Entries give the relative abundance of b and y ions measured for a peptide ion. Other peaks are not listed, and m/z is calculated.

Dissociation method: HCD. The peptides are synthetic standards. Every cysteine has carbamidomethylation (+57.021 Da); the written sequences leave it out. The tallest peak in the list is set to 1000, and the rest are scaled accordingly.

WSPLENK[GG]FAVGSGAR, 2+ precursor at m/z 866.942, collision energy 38
mass 175.119; intensity 210; id y1
mass 274.119; intensity 80; id b2
mass 303.178; intensity 80; id y3
mass 390.210; intensity 100; id y4
mass 447.231; intensity 640; id y5
mass 546.299; intensity 340; id y6
mass 617.337; intensity 640; id y7
mass 730.386; intensity 60; id y13++
mass 764.405; intensity 1000; id y8
mass 1006.543; intensity 350; id y9
mass 1120.586; intensity 630; id y10
mass 1249.628; intensity 530; id y11
mass 1362.712; intensity 180; id y12
mass 1459.765; intensity 250; id y13

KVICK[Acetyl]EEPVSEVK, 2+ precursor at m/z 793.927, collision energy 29
mass 147.113; intensity 696; id y1
mass 228.171; intensity 354; id b2
mass 246.181; intensity 1000; id y2
mass 341.255; intensity 392; id b3
mass 375.224; intensity 101; id y3
mass 462.256; intensity 608; id y4
mass 501.285; intensity 76; id b4
mass 513.768; intensity 101; id b8++
mass 563.302; intensity 76; id b9++
mass 606.818; intensity 76; id b10++
mass 623.803; intensity 304; id y10++
mass 658.377; intensity 949; id y6
mass 671.391; intensity 190; id b5
mass 680.345; intensity 278; id y11++
mass 787.420; intensity 380; id y7
mass 800.433; intensity 240; id b6
mass 916.462; intensity 620; id y8
mass 929.476; intensity 836; id b7
mass 1086.568; intensity 456; id y9
mass 1125.597; intensity 304; id b9
mass 1246.598; intensity 886; id y10
mass 1341.672; intensity 468; id b11
mass 1359.682; intensity 747; id y11
mass 1440.740; intensity 253; id b12
mass 1458.751; intensity 89; id y12

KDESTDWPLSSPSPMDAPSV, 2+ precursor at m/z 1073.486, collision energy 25
mass 205.118; intensity 40; id y2
mass 302.171; intensity 1000; id y3
mass 373.208; intensity 140; id y4
mass 488.235; intensity 30; id y5
mass 561.251; intensity 40; id b5
mass 676.278; intensity 140; id b6
mass 716.328; intensity 260; id y7
mass 803.360; intensity 30; id y8
mass 862.358; intensity 820; id b7
mass 900.413; intensity 370; id y9
mass 922.904; intensity 150; id b17++
mass 959.411; intensity 30; id b8
mass 971.430; intensity 70; id b18++
mass 987.445; intensity 270; id y10
mass 1014.946; intensity 80; id b19++
mass 1072.495; intensity 200; id b9
mass 1074.477; intensity 130; id y11
mass 1159.527; intensity 220; id b10
mass 1187.561; intensity 30; id y12
mass 1246.559; intensity 220; id b11
mass 1284.614; intensity 430; id y13
mass 1430.643; intensity 70; id b13